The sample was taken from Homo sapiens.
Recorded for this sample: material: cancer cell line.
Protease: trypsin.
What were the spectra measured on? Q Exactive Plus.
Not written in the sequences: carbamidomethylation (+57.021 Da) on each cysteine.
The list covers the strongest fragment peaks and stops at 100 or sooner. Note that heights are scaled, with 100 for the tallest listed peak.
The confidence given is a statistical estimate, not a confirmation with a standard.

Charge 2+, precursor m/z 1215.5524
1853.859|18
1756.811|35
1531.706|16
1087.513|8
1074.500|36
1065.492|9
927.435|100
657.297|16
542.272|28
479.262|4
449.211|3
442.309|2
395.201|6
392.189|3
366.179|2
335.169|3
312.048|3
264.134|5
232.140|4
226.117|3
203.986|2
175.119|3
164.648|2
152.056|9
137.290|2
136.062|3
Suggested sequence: LAGPAS[Phospho]PPAGGSSGGVETTVDFYGR
Confidence: 90%
PTMs: phosphorylation on S6 | Elemental formula: C102H157N28O39P | Calculated monoisotopic mass: 2429.0900 Da | Error: +0.1 ppm | Explained intensity: 85% | Cleavages seen: 9 of 24 | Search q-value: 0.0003 | Protein: Forkhead box protein E1 (FOXE1, O00358) | Organism: Homo sapiens | Order not fixed by the main ion series: L1-S6, P8-G10, G11-V16, E17-V20
Matched peaks:
y1 +R: 175.119
y2 +G: 232.140
y3 +Y: 395.201
y4 +F: 542.272
y5 +D: 657.297
y9: 1087.513
y15: 1531.706
y18 +PAG: 1756.811
y19 +P: 1853.859
y19 2+: 927.435
y23-H3PO4 2+: 1074.500
b6-H3PO4: 479.262
int AGP: 226.117